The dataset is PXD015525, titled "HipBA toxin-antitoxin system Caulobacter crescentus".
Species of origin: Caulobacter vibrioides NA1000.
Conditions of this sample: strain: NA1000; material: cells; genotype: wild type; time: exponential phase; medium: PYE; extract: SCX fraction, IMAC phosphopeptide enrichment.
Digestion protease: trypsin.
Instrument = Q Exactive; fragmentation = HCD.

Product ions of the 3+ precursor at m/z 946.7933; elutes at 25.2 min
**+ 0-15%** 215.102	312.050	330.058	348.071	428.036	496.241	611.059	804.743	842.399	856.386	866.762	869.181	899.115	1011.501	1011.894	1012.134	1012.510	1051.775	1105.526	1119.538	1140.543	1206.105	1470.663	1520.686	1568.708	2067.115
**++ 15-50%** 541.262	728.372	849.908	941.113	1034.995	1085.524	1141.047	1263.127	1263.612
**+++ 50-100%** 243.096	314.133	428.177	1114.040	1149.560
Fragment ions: 728.372 is y12++, 849.908 is y14++, 1034.995 is y18++, 1085.524 is y19++, 1114.040 is y20++, 1149.560 is y21++, 1206.105 is y22++, 1263.127 is y23++, 899.115 is y25+++, 243.096 is b2+, 314.133 is b3+, 428.177 is b4+, 541.262 is b5+, 1140.543 is b12+, 1105.526 is y20-NH3++, 1141.047 is y21-NH3++, 215.102 is a2+, 941.113 is p-NH3+++
Assignment: (+27.99)-DVANIAGTGVVDQDFRDRNELSYGAK (toss-up)
Precursor neutral mass: 2837.358 Da